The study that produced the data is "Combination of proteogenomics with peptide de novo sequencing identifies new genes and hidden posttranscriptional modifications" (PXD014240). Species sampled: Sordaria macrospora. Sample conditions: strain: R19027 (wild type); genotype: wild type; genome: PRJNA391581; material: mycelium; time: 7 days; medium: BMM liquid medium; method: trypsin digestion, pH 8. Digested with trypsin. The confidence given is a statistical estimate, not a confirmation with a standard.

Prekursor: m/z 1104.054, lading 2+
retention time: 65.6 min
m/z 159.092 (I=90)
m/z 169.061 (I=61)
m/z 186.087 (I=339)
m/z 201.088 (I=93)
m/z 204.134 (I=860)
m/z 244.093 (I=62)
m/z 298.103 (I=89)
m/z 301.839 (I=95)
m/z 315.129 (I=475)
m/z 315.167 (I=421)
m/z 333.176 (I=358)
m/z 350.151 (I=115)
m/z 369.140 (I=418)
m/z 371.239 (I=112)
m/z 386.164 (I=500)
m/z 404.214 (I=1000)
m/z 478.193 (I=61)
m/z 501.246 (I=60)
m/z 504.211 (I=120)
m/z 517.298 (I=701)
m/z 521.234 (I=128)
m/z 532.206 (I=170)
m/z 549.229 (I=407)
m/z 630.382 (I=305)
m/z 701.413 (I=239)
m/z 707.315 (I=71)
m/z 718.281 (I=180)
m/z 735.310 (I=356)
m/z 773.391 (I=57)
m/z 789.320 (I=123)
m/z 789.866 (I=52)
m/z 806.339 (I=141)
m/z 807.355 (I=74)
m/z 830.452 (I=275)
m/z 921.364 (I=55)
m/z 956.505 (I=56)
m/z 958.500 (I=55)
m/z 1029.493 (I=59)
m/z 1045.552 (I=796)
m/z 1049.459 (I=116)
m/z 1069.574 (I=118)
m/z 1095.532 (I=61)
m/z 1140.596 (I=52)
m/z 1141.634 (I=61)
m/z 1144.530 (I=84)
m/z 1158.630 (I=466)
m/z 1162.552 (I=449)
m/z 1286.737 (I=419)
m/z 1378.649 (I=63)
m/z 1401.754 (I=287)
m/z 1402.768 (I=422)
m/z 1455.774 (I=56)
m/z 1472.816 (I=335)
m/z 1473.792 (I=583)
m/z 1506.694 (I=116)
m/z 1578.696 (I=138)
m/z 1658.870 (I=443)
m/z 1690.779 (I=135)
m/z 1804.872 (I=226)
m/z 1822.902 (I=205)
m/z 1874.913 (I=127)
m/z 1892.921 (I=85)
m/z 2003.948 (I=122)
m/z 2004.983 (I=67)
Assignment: ANEAYWADKISQEALLAEGK
How sure: very strong, 99%
Other contenders: nothing close
PTMs: none | Elemental formula: C98H151N25O33 | Calculated monoisotopic mass: 2206.0906 Da | Matched intensity: 85% | Bond coverage: 16 of 19 | Protein: 5-methyltetrahydropteroyltriglutamate--homocysteine S-methyltransferase (SMACR_05345, A0A8S8ZWH3) | Organism: Sordaria macrospora | Residues the ladder does not order: A1-N2, S11-Q12, G19-K20
Peak assignments:
m/z 159.092 (I=90) "W immonium"
m/z 169.061 (I=61) "b2-NH3+"
m/z 186.087 (I=339) "b2+"
m/z 201.088 (I=93) "int EA"
m/z 204.134 (I=860) "y2+"
m/z 244.093 (I=62) "int NE"
m/z 298.103 (I=89) "b3-NH3+"
m/z 301.839 (I=95) "?"
m/z 315.129 (I=475) "b3+"
m/z 315.167 (I=421) "y3-H2O+"
m/z 333.176 (I=358) "y3+"
m/z 350.151 (I=115) "int YW"
m/z 369.140 (I=418) "b4-NH3+"
m/z 371.239 (I=112) "?"
m/z 386.164 (I=500) "b4+"
m/z 404.214 (I=1000) "y4+"
m/z 478.193 (I=61) "int NEAY"
m/z 501.246 (I=60) "int WADK"
m/z 504.211 (I=120) "?"
m/z 517.298 (I=701) "y5+"
m/z 521.234 (I=128) "a5+"
m/z 532.206 (I=170) "b5-NH3+"
m/z 549.229 (I=407) "b5+"
m/z 630.382 (I=305) "y6+"
m/z 701.413 (I=239) "y7+"
m/z 707.315 (I=71) "a6+"
m/z 718.281 (I=180) "b6-NH3+"
m/z 735.310 (I=356) "b6+"
m/z 773.391 (I=57) "?"
m/z 789.320 (I=123) "b7-NH3+"
m/z 789.866 (I=52) "?"
m/z 806.339 (I=141) "b7+"
m/z 807.355 (I=74) "?"
m/z 830.452 (I=275) "y8+"
m/z 921.364 (I=55) "b8+"
m/z 956.505 (I=56) "?"
m/z 958.500 (I=55) "?"
m/z 1029.493 (I=59) "?"
m/z 1045.552 (I=796) "y10+"
m/z 1049.459 (I=116) "b9+"
m/z 1069.574 (I=118) "?"
m/z 1095.532 (I=61) "precursor-NH3++"
m/z 1140.596 (I=52) "?"
m/z 1141.634 (I=61) "?"
m/z 1144.530 (I=84) "b10-H2O+"
m/z 1158.630 (I=466) "y11+"
m/z 1162.552 (I=449) "b10+"
m/z 1286.737 (I=419) "y12+"
m/z 1378.649 (I=63) "?"
m/z 1401.754 (I=287) "y13+"
m/z 1402.768 (I=422) "y13+ isotope"
m/z 1455.774 (I=56) "y14-NH3+"
m/z 1472.816 (I=335) "y14+"
m/z 1473.792 (I=583) "?"
m/z 1506.694 (I=116) "b13+"
m/z 1578.696 (I=138) "?"
m/z 1658.870 (I=443) "y15+"
m/z 1690.779 (I=135) "b15+"
m/z 1804.872 (I=226) "?"
m/z 1822.902 (I=205) "?"
m/z 1874.913 (I=127) "b17+"
m/z 1892.921 (I=85) "?"
m/z 2003.948 (I=122) "b18+"
m/z 2004.983 (I=67) "y18-NH3+"